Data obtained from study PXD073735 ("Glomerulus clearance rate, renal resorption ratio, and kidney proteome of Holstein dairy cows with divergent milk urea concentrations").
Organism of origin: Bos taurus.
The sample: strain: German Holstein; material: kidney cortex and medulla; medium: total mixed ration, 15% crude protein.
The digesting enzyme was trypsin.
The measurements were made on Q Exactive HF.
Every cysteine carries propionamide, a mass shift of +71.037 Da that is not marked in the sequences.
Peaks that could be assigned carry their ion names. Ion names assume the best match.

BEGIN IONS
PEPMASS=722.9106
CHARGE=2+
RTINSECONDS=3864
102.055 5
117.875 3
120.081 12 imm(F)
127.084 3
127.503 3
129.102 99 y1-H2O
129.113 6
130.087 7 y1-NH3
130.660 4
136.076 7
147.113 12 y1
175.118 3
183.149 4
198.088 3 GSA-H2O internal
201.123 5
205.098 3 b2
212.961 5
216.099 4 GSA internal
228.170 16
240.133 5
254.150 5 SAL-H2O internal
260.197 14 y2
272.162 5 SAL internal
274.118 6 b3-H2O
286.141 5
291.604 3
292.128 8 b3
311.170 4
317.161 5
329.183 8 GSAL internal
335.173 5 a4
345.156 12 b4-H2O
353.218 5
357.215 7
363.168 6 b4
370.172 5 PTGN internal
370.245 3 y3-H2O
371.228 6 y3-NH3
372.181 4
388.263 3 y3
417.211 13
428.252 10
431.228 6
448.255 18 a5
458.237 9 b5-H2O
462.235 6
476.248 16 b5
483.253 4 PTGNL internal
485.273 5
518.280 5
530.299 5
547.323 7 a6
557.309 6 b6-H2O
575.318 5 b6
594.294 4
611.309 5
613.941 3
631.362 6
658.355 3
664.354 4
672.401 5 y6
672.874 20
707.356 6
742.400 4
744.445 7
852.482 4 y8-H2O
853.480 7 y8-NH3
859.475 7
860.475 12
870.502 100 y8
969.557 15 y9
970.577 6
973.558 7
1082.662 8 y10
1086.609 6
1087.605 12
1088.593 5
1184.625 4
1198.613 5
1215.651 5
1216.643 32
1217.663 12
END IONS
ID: FGSALVPTGNLQLK (almost certain)
Formula: C66H109N17O19
Mass error: -1.3 ppm
Intensity explained: 57%
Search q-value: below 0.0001
Measured neutral mass: 1443.807 Da
Residues the ladder does not order: F1-G2, P7-T8, G9-L11